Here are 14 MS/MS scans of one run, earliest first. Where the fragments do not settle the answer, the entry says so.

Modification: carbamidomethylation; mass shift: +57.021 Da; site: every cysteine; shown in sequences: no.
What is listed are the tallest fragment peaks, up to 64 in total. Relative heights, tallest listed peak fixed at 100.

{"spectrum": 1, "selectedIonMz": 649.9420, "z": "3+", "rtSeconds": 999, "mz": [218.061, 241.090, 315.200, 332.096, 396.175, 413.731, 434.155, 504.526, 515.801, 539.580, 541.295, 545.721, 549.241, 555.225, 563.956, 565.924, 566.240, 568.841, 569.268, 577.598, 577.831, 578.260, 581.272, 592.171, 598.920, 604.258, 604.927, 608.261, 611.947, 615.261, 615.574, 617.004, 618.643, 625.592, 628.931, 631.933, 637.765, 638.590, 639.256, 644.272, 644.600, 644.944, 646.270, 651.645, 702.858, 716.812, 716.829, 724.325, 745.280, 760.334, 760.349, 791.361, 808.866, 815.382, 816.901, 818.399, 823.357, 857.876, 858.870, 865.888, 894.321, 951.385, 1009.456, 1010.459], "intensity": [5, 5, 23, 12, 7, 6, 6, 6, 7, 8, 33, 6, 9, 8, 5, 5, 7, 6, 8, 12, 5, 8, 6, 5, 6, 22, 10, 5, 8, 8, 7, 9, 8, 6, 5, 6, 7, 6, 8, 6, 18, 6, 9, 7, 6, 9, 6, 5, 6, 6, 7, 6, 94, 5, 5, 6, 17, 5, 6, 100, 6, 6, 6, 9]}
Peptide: GCNPSGHTQSVTT[Phospho]PEPAK (confidence 65%) or GCNPSGHTQSVT[Phospho]TPEPAK (confidence 35%)
Labelled peaks under the best match:
- 218.061: b2+
- 315.200: y3+
- 332.096: b3+
- 539.580: y15+++
- 541.295: y5+
- 569.268: y10++
- 577.598: y16+++
- 644.272: prec-NH3+++
- 716.829: y13++
- 760.349: y14++
- 808.866: y15++
- 816.901: y16-H3PO4++
- 823.357: y7+
- 865.888: y16++
- 1009.456: y9+

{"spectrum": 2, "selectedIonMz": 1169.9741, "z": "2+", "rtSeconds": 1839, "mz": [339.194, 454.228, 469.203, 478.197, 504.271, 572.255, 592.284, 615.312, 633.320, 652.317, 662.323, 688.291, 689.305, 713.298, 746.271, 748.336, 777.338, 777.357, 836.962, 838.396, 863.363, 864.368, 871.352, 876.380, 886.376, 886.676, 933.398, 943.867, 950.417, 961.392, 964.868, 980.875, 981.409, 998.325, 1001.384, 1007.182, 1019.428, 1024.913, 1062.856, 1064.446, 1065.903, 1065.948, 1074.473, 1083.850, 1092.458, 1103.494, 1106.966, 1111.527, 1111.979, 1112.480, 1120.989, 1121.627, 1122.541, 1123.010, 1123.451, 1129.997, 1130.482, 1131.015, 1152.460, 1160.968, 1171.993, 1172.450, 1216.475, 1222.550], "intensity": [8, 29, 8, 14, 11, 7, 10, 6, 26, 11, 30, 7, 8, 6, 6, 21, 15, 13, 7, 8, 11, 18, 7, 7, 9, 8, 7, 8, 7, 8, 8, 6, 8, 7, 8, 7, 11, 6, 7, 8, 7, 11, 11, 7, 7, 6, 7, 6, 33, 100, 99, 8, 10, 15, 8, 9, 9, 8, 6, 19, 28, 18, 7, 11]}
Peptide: LPQDHADSCVVS[Phospho]SDDEELSR (confidence 55%) or LPQDHADSCVVSS[Phospho]DDEELSR (confidence 40%)
Labelled peaks under the best match:
- 454.228: b4+
- 504.271: y4+
- 615.312: y5-H2O+
- 633.320: y5+
- 662.323: b6+
- 689.305: y12-H3PO4++
- 748.336: y6+
- 777.357: b7+
- 863.363: y7+
- 864.368: b8+
- 933.398: y8-NH3+
- 950.417: y8+
- 1019.428: y9-H3PO4+
- 1064.446: y19-H3PO4++
- 1120.989: prec-H3PO4++
- 1160.968: prec-H2O++
- 1216.475: y10+
- 1222.550: b11+

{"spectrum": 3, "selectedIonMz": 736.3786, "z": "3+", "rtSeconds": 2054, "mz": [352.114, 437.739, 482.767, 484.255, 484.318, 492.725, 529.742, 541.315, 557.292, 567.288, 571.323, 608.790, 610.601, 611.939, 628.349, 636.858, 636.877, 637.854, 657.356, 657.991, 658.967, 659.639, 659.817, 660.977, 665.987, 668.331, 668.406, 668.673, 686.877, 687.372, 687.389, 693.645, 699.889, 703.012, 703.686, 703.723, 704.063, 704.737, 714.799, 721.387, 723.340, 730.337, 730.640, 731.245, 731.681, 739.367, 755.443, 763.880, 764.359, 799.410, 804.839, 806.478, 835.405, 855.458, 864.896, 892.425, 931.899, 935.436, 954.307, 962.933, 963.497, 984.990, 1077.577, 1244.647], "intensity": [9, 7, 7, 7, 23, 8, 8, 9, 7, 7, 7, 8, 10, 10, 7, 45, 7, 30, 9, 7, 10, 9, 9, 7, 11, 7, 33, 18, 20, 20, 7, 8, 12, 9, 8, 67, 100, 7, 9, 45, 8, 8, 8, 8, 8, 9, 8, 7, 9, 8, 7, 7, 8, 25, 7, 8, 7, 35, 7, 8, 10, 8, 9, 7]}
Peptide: [Gln->pyro-Glu]-QEEKPKPDPVLKS[Phospho]PSPVLR (confidence 90%)
Labelled peaks:
- 352.114: b3-H2O+
- 484.318: y4+
- 557.292: b10-H2O++
- 628.349: y11-NH3++
- 636.858: y11++
- 668.406: y6+
- 686.877: b12++
- 703.723: prec-H3PO4+++
- 704.063: prec-H3PO4+++ isotope
- 721.387: b13-H3PO4++
- 806.478: y15-H3PO4++
- 835.405: y7+
- 855.458: y15++
- 935.436: b8+
- 963.497: y8+
- 1244.647: b11+

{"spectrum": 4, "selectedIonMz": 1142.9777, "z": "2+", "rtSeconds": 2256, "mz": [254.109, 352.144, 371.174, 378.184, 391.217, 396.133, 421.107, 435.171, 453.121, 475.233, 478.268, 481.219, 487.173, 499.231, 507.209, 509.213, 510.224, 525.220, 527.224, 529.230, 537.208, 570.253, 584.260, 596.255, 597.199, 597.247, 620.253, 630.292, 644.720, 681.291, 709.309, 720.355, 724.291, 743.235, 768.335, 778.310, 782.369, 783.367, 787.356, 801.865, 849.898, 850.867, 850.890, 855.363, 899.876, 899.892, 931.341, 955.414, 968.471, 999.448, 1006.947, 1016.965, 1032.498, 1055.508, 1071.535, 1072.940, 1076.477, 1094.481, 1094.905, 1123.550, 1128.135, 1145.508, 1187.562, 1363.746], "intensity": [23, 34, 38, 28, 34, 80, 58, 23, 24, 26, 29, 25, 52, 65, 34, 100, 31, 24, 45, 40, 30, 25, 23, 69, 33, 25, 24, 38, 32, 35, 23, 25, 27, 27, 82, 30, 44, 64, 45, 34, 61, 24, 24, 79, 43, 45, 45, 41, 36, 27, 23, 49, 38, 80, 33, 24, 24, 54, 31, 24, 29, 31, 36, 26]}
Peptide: S[Phospho]SPCLSTASQMSSVSM[Oxidation]ASGSVK (confidence 55%) or SS[Phospho]PCLSTASQMSSVSM[Oxidation]ASGSVK (confidence 10%) or SSPCLS[Phospho]TASQMSSVSM[Oxidation]ASGSVK (confidence 10%) or SSPCLSTAS[Phospho]QMSSVSM[Oxidation]ASGSVK (confidence 10%) or none of these (confidence 15%)
Labelled peaks under the best match:
- 254.109: b3-H3PO4+
- 527.224: b5-H3PO4+
- 782.369: y8+
- 787.356: y16++
- 968.471: y10+
- 1006.947: y20-H2O++
- 1055.508: y11+

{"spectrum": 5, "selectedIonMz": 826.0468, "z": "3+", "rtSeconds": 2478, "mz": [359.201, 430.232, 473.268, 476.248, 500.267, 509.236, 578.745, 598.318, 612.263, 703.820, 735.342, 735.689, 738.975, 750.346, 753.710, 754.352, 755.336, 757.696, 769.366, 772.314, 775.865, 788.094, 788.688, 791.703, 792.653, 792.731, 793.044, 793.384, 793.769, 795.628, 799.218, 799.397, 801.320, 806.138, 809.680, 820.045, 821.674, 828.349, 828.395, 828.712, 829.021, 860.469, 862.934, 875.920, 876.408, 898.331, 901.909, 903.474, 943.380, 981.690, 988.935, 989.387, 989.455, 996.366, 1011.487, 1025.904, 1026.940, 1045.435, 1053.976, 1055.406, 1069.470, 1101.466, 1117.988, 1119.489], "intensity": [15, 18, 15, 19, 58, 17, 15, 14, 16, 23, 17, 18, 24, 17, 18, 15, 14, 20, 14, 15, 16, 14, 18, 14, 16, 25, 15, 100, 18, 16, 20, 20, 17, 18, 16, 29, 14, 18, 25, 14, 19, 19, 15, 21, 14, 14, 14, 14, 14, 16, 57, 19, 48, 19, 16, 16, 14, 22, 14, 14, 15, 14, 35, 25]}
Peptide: IKEEPMEVDIQDSHVS[Phospho]ISPSR (confidence 30%) or IKEEPMEVDIQDSHVSIS[Phospho]PSR (confidence 30%) or IKEEPMEVDIQDS[Phospho]HVSISPSR (confidence 25%)
Labelled peaks under the best match:
- 359.201: y3+
- 476.248: y9-H3PO4++
- 500.267: b4+
- 793.384: prec-H3PO4+++
- 820.045: prec-H2O+++
- 875.920: b15++
- 988.935: y17++

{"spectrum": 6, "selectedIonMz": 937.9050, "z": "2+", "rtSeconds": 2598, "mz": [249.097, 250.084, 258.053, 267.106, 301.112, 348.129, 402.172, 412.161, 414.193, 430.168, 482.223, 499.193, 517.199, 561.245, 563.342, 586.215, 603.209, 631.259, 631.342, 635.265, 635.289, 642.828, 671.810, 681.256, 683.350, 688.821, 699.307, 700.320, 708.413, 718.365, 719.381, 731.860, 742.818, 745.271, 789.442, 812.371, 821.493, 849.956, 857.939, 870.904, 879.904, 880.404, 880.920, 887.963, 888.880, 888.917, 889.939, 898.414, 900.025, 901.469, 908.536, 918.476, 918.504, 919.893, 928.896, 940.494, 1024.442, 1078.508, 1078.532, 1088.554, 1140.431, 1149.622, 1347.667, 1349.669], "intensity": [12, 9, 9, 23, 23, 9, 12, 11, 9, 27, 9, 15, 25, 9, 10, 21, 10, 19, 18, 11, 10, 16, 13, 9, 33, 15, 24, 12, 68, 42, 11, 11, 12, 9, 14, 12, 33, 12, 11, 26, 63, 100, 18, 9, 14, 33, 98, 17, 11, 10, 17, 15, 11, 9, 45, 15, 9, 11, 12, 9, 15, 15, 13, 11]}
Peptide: EHYSS[Phospho]LCSLSDQLAGK (confidence 95%) or EHYS[Phospho]SLCSLSDQLAGK (confidence 5%)
Labelled peaks under the best match:
- 249.097: b2-H2O+
- 267.106: b2+
- 402.172: a3+
- 412.161: b3-H2O+
- 430.168: b3+
- 499.193: b4-H2O+
- 517.199: b4+
- 586.215: b5-H3PO4+
- 631.259: b11-H3PO4++
- 699.307: b6-H3PO4+
- 718.365: y7+
- 918.476: y9+
- 928.896: prec-H2O++
- 1078.508: y10+

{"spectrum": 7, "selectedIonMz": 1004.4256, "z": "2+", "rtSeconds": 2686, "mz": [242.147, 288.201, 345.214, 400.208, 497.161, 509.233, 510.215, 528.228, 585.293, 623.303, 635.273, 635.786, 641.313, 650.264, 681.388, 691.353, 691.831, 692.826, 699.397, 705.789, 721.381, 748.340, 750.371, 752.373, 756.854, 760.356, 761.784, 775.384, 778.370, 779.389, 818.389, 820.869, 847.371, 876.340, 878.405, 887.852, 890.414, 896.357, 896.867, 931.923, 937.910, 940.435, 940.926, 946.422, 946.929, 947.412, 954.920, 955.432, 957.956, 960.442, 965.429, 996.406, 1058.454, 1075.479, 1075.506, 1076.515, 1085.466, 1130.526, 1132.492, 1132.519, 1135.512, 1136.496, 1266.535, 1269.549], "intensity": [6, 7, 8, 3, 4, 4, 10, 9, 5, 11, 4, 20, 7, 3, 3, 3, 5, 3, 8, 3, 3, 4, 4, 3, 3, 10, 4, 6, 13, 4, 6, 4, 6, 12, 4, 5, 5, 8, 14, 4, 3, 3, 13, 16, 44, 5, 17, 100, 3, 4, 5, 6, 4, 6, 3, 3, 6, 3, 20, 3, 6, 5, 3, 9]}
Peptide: S[Phospho]SLEELHGDANWGEDLR (confidence 90%) or SS[Phospho]LEELHGDANWGEDLR (confidence 5%)
Labelled peaks under the best match:
- 288.201: y2+
- 497.161: b4+
- 509.233: int(EELH)
- 528.228: b5-H3PO4+
- 635.273: y11++
- 641.313: b6-H3PO4+
- 691.831: y12++
- 775.384: y6+
- 778.370: b7-H3PO4+
- 820.869: y14++
- 876.340: b7+
- 955.432: prec-H3PO4++
- 960.442: y8+
- 1058.454: y9-NH3+
- 1075.479: y9+
- 1132.492: y10+
- 1135.512: b11-H3PO4+
- 1269.549: y11+

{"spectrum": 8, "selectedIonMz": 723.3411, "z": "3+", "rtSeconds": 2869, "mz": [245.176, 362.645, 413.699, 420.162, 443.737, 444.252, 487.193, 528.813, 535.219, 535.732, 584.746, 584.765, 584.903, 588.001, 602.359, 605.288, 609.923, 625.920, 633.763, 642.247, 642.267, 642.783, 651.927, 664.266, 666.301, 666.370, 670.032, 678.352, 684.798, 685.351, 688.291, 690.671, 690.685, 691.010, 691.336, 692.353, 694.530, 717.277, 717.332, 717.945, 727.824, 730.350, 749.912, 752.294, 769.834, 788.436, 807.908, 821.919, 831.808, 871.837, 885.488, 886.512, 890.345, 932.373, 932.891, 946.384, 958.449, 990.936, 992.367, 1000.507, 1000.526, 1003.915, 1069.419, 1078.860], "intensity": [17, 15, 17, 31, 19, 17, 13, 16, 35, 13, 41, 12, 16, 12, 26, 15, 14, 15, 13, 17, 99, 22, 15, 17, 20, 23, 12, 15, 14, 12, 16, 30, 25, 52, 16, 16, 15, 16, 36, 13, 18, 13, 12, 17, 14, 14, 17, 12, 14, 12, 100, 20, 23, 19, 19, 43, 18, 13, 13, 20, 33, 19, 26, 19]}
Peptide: RASY[Phospho]GHSMVVDPWGTVVAR (confidence 85%) or none of these (confidence 15%)
Labelled peaks:
- 420.162: b7++
- 535.219: b9++
- 584.746: b10++
- 602.359: y6+
- 633.763: b11-NH3++
- 642.267: b11++
- 690.685: prec-H3PO4+++
- 717.332: prec-H2O+++
- 752.294: b6+
- 788.436: y7+
- 885.488: y8+
- 1000.526: y9+
- 1069.419: b9+

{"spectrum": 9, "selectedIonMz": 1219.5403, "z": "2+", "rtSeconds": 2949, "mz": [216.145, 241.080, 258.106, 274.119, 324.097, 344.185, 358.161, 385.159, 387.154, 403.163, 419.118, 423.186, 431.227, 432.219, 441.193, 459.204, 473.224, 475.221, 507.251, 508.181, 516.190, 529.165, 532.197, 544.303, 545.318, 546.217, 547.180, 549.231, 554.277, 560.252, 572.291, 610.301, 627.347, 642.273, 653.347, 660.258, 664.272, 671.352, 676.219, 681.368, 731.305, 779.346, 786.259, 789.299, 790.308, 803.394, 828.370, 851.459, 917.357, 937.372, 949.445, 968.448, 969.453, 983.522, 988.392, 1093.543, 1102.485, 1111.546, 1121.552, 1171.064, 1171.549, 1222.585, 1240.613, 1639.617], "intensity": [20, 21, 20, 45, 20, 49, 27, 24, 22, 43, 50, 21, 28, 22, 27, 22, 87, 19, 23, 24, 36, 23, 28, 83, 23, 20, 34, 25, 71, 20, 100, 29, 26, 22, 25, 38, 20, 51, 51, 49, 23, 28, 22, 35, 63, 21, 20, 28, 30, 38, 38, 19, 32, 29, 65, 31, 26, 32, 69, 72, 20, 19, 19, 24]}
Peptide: ICEEQEQALQEMGLHLSQS[Phospho]K (confidence 70%) or ICEEQEQALQEMGLHLS[Phospho]QSK (confidence 30%)
Labelled peaks under the best match:
- 274.119: b2+
- 344.185: y3-H3PO4+
- 403.163: b3+
- 419.118: int(CEE)
- 431.227: y4-H3PO4+
- 516.190: int(EEQE)
- 532.197: b4+
- 544.303: y5-H3PO4+
- 642.273: y5+
- 660.258: b5+
- 681.368: y6-H3PO4+
- 779.346: y6+
- 789.299: b6+
- 851.459: y8-H3PO4+
- 917.357: b7+
- 949.445: y8+
- 969.453: y17-H3PO4++
- 988.392: b8+
- 1111.546: y10-H3PO4+

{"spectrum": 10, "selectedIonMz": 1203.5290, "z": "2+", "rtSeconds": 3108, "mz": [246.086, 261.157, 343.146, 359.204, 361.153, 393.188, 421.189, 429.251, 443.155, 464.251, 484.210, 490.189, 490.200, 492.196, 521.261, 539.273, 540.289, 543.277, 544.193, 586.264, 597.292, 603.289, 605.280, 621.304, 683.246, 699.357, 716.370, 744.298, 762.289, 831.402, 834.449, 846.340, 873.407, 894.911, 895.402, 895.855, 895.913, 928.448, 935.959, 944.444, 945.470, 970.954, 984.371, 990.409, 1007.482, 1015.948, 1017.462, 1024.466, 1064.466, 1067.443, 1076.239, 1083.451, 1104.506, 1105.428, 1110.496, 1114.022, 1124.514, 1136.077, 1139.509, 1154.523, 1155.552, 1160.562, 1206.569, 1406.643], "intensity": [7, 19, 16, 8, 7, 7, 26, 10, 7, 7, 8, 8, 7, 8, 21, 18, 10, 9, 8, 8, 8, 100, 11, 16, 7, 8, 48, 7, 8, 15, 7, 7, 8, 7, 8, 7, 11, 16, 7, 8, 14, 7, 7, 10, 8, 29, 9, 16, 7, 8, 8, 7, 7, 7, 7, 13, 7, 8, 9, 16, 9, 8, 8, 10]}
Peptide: FICVTPTT[Phospho]CSNTIDLPM[Oxidation]SPR (confidence 35%) or FICVTPT[Phospho]TCSNTIDLPM[Oxidation]SPR (confidence 25%) or FICVTPTTCS[Phospho]NTIDLPM[Oxidation]SPR (confidence 15%) or FICVT[Phospho]PTTCSNTIDLPM[Oxidation]SPR (confidence 5%) or none of these (confidence 20%)
Labelled peaks under the best match:
- 261.157: b2+
- 359.204: y3+
- 361.153: int(CVT)
- 393.188: a3+
- 421.189: b3+
- 586.264: y5-NH3+
- 603.289: y5+
- 621.304: b5+
- 699.357: y6-NH3+
- 716.370: y6+
- 831.402: y7+
- 894.911: y16-H3PO4++
- 944.444: y17-H3PO4++
- 1024.466: y18-H3PO4++
- 1064.466: y18-H2O++
- 1154.523: prec-H3PO4++
- 1406.643: y12+

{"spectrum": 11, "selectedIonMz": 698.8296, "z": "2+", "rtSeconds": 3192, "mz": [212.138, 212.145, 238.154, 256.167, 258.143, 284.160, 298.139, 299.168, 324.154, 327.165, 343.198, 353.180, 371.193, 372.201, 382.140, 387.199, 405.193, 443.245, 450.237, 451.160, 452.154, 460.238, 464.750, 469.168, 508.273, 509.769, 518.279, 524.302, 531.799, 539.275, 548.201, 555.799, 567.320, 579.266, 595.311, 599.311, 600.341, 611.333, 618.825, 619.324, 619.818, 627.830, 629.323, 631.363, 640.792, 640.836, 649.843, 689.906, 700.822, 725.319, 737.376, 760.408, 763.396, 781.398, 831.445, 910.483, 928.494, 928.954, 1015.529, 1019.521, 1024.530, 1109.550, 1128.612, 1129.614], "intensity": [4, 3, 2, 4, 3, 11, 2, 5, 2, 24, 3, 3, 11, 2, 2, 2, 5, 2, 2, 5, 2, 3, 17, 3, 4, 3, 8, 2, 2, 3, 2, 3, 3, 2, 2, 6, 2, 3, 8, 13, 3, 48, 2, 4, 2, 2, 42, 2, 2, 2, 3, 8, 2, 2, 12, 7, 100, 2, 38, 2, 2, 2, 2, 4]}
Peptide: TS[Phospho]LSPAEILEEK (confidence 80%) or T[Phospho]SLSPAEILEEK (confidence 20%)
Labelled peaks under the best match:
- 258.143: y2-H2O+
- 284.160: b3-H3PO4+
- 298.139: int(PAE)
- 371.193: b4-H3PO4+
- 372.201: y6-NH3++
- 382.140: b3+
- 405.193: y3+
- 451.160: b4-H2O+
- 464.750: y8++
- 469.168: b4+
- 508.273: y9++
- 518.279: y4+
- 539.275: b6-H3PO4+
- 548.201: b5-H2O+
- 555.799: y10-H2O++
- 599.311: y11-H3PO4++
- 631.363: y5+
- 649.843: prec-H3PO4++
- 760.408: y6+
- 781.398: b8-H3PO4+
- 831.445: y7+
- 910.483: y8-H2O+
- 928.494: y8+
- 1015.529: y9+
- 1128.612: y10+

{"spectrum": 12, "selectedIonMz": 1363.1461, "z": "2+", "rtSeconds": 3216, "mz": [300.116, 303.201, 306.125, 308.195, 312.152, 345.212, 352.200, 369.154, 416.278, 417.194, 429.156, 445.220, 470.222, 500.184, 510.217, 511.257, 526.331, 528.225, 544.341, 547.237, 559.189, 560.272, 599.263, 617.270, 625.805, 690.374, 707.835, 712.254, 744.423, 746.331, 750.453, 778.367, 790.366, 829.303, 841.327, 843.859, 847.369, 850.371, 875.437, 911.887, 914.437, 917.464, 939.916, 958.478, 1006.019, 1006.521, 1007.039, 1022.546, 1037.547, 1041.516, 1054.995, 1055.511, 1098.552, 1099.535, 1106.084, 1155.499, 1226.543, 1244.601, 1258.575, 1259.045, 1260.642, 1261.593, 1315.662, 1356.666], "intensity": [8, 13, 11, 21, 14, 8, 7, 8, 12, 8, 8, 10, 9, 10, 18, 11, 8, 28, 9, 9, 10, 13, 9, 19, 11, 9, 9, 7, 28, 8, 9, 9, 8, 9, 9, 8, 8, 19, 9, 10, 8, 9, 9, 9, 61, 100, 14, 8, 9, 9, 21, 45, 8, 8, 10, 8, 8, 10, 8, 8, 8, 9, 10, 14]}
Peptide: ETVSEAPPLLFS[Phospho]DEEEKEAQLGVK (confidence 90%)
Labelled peaks:
- 303.201: y3+
- 308.195: int(PPL)
- 312.152: b3-H2O+
- 416.278: y4+
- 417.194: b4+
- 528.225: b5-H2O+
- 544.341: y5+
- 599.263: b6-H2O+
- 617.270: b6+
- 744.423: y7+
- 1006.019: y18-H3PO4++
- 1006.521: y18-H3PO4++ isotope
- 1037.547: b10+
- 1041.516: y19-H3PO4++
- 1054.995: y18++
- 1155.499: b20++
- 1356.666: y12-H2O+

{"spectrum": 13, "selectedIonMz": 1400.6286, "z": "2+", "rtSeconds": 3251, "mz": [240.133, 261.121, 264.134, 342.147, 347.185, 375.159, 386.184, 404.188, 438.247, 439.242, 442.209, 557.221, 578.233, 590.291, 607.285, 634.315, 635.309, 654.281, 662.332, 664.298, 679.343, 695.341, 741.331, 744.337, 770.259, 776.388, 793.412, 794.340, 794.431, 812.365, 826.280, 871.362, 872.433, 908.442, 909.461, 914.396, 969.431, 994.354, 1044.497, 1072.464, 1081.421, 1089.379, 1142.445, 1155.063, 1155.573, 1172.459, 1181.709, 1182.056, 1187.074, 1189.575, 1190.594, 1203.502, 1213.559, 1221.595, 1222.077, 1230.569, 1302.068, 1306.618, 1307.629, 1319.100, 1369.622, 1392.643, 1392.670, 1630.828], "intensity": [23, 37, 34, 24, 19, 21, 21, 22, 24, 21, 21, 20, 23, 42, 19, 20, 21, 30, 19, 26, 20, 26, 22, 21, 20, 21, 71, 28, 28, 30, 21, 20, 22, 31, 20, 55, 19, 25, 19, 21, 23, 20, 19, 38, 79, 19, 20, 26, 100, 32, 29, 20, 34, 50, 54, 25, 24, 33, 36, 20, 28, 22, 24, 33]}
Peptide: YPS[Phospho]PPM[Oxidation]GSVSAPNLPTAEDNLEYVR (confidence 70%) or YPSPPM[Oxidation]GSVS[Phospho]APNLPTAEDNLEYVR (confidence 10%) or YPSPPM[Oxidation]GS[Phospho]VSAPNLPTAEDNLEYVR (confidence 5%)
Labelled peaks under the best match:
- 261.121: b2+
- 342.147: int(PPM[Oxidation])
- 776.388: y6-NH3+
- 793.412: y6+
- 826.280: b7+
- 908.442: y7+
- 914.396: b9-H3PO4+
- 994.354: b9-H2O+
- 1072.464: b11-H3PO4+
- 1081.421: b10-H2O+
- 1155.063: y22-CH4SO++
- 1155.573: y22-CH4SO++ isotope
- 1187.074: y22++
- 1203.502: b12-CH4SO+
- 1221.595: y23-H3PO4++
- 1306.618: y11+
- 1307.629: y11+ isotope
- 1319.100: y24++
- 1630.828: y14+

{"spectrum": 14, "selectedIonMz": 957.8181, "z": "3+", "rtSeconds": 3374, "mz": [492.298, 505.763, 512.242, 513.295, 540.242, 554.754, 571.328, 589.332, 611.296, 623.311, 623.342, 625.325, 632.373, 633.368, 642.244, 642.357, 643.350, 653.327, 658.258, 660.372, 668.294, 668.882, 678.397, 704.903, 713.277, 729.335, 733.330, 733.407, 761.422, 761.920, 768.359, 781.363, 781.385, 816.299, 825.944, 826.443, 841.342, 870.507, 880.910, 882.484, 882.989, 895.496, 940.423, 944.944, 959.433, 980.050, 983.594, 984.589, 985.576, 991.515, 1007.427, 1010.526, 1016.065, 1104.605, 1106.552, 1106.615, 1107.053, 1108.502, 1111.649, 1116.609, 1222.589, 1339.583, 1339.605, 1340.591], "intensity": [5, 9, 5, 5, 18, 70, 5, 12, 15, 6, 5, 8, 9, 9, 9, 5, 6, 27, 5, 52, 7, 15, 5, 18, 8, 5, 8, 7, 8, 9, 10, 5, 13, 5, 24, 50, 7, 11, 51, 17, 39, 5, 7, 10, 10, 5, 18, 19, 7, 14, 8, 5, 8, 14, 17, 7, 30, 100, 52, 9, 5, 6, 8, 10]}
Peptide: LFAGSLAPLLQPGAAGGEIPAVQASSGS[Phospho]PK (confidence 45%) or LFAGSLAPLLQPGAAGGEIPAVQAS[Phospho]SGSPK (confidence 25%) or LFAGSLAPLLQPGAAGGEIPAVQASS[Phospho]GSPK (confidence 15%)
Labelled peaks under the best match:
- 505.763: y11-H3PO4++
- 554.754: y11++
- 571.328: b6-H2O+
- 589.332: b6+
- 611.296: y12++
- 632.373: a7+
- 642.244: y6+
- 642.357: b7-H2O+
- 660.372: b7+
- 713.277: y7+
- 768.359: y16++
- 841.342: y8+
- 870.507: b9+
- 880.910: y19++
- 940.423: y9+
- 944.944: y20++
- 983.594: b10+
- 984.589: b10+ isotope
- 1010.526: y11-H3PO4+
- 1106.552: y23++
- 1107.053: y23++ isotope
- 1108.502: y11+
- 1111.649: b11+

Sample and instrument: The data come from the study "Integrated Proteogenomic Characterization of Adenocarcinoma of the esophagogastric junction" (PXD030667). The origin of the sample is Homo sapiens. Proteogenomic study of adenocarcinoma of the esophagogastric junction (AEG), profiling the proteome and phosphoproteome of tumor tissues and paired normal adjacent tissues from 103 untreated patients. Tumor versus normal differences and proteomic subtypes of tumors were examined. The sample was digested using trypsin. The experiment used autoflex as its mass spectrometer.